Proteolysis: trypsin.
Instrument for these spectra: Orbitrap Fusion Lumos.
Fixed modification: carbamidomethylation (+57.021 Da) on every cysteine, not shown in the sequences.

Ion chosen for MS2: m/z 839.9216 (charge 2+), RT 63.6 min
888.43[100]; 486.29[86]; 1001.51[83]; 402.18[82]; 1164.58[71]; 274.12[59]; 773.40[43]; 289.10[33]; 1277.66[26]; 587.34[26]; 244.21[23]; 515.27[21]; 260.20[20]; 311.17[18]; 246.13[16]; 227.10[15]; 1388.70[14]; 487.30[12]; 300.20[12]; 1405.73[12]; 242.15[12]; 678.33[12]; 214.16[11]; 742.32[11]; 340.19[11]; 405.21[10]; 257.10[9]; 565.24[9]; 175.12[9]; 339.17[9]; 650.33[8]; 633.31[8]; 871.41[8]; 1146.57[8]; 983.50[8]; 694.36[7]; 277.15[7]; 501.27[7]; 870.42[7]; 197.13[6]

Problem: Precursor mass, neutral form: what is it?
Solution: M = (m/z − 1.00728) × 2 = 1677.829 Da.

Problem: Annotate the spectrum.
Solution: y2 260.20, y4 486.29, y5 587.34, y7 773.40, y8 888.43, y9 1001.51, y10 1164.58, y11 1277.66, y12 1405.73, b2 274.12, b3 402.18, b4 515.27, b5 678.33, y8-H2O 870.42, y8-NH3 871.41, y9-H2O 983.50, y10-H2O 1146.57, y12-NH3 1388.70, y12-H2O++ 694.36, a2 246.13, a5 650.33, internal-QL-CO 214.16, internal-PE 227.10, internal-QL 242.15, internal-LY 277.15, internal-CQ 289.10, internal-PEI 340.19, internal-QLY 405.21, internal-CQLY 565.24

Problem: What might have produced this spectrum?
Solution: LCQLYLN[Deamidated]GETPEIK - high

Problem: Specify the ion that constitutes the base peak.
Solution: m/z 888.43 is due to y8, that is, the last 8 residues (NGETPEIK), charge 1+.

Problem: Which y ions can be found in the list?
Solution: y2, y4, y5, y7, y8, y9, y10, y11 and y12.

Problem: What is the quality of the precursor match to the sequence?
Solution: The m/z calculates to 839.9215, so the error is +0.2 ppm.

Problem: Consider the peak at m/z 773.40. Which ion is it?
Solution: The m/z 773.40 peak is y7, meaning the last 7 residues (GETPEIK), charge 1+.